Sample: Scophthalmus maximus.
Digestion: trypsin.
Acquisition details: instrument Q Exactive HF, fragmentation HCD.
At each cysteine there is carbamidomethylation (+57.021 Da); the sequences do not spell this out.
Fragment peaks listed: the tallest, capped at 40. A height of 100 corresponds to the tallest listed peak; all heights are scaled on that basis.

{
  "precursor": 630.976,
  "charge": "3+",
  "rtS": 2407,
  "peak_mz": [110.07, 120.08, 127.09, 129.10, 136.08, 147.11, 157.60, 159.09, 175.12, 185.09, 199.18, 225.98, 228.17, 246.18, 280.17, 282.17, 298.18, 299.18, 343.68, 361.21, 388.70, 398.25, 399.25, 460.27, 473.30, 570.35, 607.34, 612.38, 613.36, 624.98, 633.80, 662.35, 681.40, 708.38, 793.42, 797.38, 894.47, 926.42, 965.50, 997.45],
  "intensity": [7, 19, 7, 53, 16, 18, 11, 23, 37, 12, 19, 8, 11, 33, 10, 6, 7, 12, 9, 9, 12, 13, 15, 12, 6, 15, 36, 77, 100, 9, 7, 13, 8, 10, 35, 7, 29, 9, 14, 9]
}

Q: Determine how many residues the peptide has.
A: The peptide has 17 residues.

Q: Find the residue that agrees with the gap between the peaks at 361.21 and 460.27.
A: Observed 99.06, residue mass 99.07, matched to valine (V).

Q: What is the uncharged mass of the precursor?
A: With 1.00728 as the proton mass, (m/z − 1.00728) × 3 = 1889.906 Da.

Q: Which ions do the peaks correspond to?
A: 129.10 = y1-H2O; 607.34 = y5; 793.42 = y6; 246.18 = y2; 894.47 = y7; 159.09 = immonium W; 120.08 = immonium F; 147.11 = y1; 965.50 = y8; 460.27 = y4; 388.70 = y6-NH3++; 228.17 = b2; 624.98 = p-H2O+++; 361.21 = y3; 997.45 = b10; 926.42 = b9; 797.38 = b8; 633.80 = b12-H2O++

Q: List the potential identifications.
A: VKDGPDGQEATWFVDVK - 0.90

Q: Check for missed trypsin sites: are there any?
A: Missed after K2; count 1.